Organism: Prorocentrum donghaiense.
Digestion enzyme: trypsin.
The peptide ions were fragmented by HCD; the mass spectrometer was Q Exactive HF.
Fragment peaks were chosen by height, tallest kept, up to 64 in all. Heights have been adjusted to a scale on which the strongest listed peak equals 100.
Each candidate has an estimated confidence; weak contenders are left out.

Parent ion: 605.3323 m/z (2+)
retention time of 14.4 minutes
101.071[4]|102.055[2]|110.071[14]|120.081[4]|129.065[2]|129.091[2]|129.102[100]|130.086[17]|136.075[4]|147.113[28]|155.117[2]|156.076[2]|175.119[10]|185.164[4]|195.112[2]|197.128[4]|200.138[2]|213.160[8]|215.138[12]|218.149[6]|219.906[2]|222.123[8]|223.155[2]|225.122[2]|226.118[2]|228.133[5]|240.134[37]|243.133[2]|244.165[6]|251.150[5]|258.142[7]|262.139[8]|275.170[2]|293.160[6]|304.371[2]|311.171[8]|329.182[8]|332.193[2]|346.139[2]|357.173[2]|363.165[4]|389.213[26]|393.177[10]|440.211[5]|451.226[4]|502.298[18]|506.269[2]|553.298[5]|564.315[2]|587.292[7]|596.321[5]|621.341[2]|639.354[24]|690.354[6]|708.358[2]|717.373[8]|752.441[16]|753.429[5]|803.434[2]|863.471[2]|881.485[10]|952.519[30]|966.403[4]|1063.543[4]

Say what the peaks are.
147.113 [y1], 218.149 [y2], 275.170 [y3], 332.193 [y4], 389.213 [y5], 502.298 [y6], 639.354 [y7], 752.441 [y8], 881.485 [y9], 952.519 [y10], 258.142 [b2], 329.182 [b3], 708.358 [b6], 1063.543 [b11], 129.102 [y1-H2O], 130.086 [y1-NH3], 200.138 [y2-H2O], 863.471 [y9-H2O], 240.134 [b2-H2O], 311.171 [b3-H2O], 440.211 [b4-H2O], 553.298 [b5-H2O], 690.354 [b6-H2O], 803.434 [b7-H2O], 102.055 [a1], 596.321 [prec-H2O^2], 101.071 [internal-GA-CO], 129.065 [internal-GA], 215.138 [internal-EL-CO], 223.155 [internal-LH-CO], 225.122 [internal-EL-H2O], 228.133 [internal-IGG], 243.133 [internal-EL], 251.150 [internal-LH], 451.226 [internal-AELH], 110.071 [Imm-H]

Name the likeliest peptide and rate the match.
EKAELHIGGGAK
Probability: 99%